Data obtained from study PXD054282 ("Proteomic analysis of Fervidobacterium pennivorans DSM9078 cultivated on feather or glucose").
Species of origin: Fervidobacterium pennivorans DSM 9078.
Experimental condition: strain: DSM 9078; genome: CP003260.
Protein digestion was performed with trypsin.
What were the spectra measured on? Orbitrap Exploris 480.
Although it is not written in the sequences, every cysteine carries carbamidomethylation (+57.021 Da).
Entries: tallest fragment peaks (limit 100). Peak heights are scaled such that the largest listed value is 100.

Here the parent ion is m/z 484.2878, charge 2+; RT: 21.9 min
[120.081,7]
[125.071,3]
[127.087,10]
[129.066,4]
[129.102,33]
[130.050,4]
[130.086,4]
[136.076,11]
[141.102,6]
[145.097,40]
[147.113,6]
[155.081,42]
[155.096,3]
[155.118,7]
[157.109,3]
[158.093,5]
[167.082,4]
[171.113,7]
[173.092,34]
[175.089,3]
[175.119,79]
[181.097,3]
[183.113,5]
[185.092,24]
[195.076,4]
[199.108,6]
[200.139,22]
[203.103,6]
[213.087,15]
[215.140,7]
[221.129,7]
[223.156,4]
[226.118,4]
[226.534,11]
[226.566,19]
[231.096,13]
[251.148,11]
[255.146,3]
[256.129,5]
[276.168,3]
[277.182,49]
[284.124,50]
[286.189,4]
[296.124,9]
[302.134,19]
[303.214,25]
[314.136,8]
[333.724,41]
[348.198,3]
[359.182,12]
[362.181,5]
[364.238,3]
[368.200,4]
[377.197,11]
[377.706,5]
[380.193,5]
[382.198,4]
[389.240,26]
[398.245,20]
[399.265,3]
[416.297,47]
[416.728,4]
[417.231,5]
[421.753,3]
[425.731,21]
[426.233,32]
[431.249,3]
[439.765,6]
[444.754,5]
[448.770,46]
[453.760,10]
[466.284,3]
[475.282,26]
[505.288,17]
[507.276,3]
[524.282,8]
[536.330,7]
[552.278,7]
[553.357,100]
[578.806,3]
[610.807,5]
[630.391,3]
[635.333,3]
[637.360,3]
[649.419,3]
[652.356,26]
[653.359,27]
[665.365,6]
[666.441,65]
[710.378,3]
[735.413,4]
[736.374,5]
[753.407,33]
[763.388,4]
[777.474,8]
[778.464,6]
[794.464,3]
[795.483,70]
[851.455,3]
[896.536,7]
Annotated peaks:
  145.097 a2
  155.081 b2-H2O
  157.109 y1-H2O
  158.093 y1-NH3
  173.092 b2
  175.119 y1
  203.103 internal-TE-CO
  213.087 internal-TE-H2O
  223.156 internal-LH-CO
  231.096 internal-TE
  251.148 internal-LH
  277.182 y4(2+)
  284.124 b3-H2O
  286.189 y2-NH3
  302.134 b3
  303.214 y2
  333.724 y5(2+)
  362.181 internal-ELH-H2O
  380.193 internal-ELH
  389.240 y6-H2O(2+)
  398.245 y6(2+)
  416.297 y3
  439.765 y7-H2O(2+)
  448.770 y7(2+)
  475.282 p-H2O(2+)
  524.282 a5
  536.330 y4-NH3
  552.278 b5
  553.357 y4
  649.419 y5-NH3
  665.365 b6
  666.441 y5
  777.474 y6-H2O
  795.483 y6
  896.536 y7
Suggested sequence: ATELHLKR - 0.99
Theoretical neutral mass: 966.5611 Da
Precursor error: -0.0 ppm
Cleavages seen: 7 of 7
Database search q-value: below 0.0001
Species: Fervidobacterium pennivorans
Precursor neutral mass: 966.561 Da
Stretches of unproven order: none